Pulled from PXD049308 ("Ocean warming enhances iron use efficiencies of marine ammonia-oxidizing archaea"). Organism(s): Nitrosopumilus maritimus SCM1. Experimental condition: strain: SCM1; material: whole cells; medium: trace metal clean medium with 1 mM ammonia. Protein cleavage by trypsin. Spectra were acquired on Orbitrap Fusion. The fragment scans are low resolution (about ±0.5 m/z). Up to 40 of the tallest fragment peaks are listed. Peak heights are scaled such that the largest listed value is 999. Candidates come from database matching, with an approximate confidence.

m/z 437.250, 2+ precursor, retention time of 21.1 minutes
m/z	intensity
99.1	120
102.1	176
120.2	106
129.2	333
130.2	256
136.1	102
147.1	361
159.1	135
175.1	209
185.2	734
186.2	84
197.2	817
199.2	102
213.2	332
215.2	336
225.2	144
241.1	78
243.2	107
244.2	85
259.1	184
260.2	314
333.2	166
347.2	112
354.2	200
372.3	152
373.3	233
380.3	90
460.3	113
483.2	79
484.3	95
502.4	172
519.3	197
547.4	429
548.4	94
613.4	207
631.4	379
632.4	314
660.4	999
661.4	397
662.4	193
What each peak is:
- 102.1: a_1
- 129.2: y_1-18
- 147.1: y_1
- 215.2: a_2
- 225.2: b_2-18
- 243.2: b_2
- 260.2: y_2
- 354.2: b_3-18
- 372.3: b_3
- 373.3: y_3
- 483.2: b_4-18
- 484.3: y_4-18
- 502.4: y_4
- 613.4: y_5-18
- 631.4: y_5
ID: EIEELLK
How sure: 99%
Calculated mass: 872.4855 Da
Intensity explained: 34%
Source protein: site-specific DNA-methyltransferase (adenine-specific) (Nmar_0606, A9A373)
Position in protein: 236-242
Precursor neutral mass: 872.485 Da
Order taken from the database: E1-I2